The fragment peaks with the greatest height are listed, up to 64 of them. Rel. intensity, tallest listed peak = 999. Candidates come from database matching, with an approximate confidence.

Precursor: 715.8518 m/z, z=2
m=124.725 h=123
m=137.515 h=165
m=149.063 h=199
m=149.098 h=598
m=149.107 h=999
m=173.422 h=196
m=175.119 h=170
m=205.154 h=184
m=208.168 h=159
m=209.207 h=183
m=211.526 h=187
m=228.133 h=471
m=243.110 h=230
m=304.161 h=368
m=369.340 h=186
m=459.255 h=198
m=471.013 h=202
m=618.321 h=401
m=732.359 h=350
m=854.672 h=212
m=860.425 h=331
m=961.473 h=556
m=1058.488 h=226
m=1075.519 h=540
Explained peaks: y(1) 175.119; y(2) 304.161; y(5) 618.321; y(6) 732.359; y(7) 860.425; y(8) 961.473; y(9) 1075.519; b(2) 228.133; y(9)-17 1058.488; internal NQ 243.110
Ranking:
1. LNQNTQNSQVER, firm, 99%
Mods: none
Formula: C56H95N21O23
Precursor error: -1.3 ppm
Matched intensity: 49%
Backbone bonds with an ion: 8 of 11
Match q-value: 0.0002
Protein match: D-galactose/methyl-galactoside binding periplasmic protein MglB (CLOSTASPAR_03037, C0D1A0)
Protein positions: 87-98
Protein's organism: [Clostridium] asparagiforme

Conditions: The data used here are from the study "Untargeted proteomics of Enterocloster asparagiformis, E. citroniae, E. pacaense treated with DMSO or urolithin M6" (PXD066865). The sample: material: cell lysate; treatment: vehicle (DMSO); time: 4 h. Protease used: trypsin. Instrument used: Orbitrap Fusion.